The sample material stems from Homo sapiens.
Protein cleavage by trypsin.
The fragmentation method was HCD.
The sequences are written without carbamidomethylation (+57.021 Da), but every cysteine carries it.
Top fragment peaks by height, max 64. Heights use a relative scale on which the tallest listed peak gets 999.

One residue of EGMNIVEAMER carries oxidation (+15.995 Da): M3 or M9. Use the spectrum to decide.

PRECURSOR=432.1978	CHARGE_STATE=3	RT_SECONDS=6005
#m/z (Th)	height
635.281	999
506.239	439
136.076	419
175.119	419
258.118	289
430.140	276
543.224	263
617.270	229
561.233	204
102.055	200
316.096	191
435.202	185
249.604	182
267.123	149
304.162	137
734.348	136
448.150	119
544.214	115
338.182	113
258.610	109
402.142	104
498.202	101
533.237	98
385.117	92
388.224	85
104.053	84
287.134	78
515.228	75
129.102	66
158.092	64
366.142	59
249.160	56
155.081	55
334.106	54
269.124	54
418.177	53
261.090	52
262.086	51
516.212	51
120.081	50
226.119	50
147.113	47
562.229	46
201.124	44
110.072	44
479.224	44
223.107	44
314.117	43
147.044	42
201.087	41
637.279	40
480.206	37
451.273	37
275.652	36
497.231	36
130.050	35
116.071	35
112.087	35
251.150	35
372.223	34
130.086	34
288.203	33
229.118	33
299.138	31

M3 is the site: EGM[Oxidation]NIVEAMER. It is M3, and not M9, that fits y(4) at 506.239, b(5) at 561.233 and y(5) at 635.281.

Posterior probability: 99%
Interpreted peaks:
m/z 635.281: y(5)
m/z 506.239: y(4)
m/z 175.119: y(1)
m/z 430.140: b(4)-18
m/z 543.224: b(5)-18
m/z 617.270: y(5)-18
m/z 561.233: b(5)
m/z 102.055: a(1)
m/z 316.096: b(3)-18
m/z 435.202: y(3)
m/z 304.162: y(2)
m/z 734.348: y(6)
m/z 448.150: b(4)
m/z 533.237: a(5)
m/z 104.053: imm(M)
m/z 287.134: y(2)-17
m/z 158.092: y(1)-17
m/z 334.106: b(3)
m/z 418.177: y(3)-17
m/z 261.090: internal ME
m/z 262.086: internal M[Oxidation]N
m/z 201.124: internal VE-28
m/z 201.087: internal EA
m/z 112.087: imm(R-17)
m/z 229.118: internal VE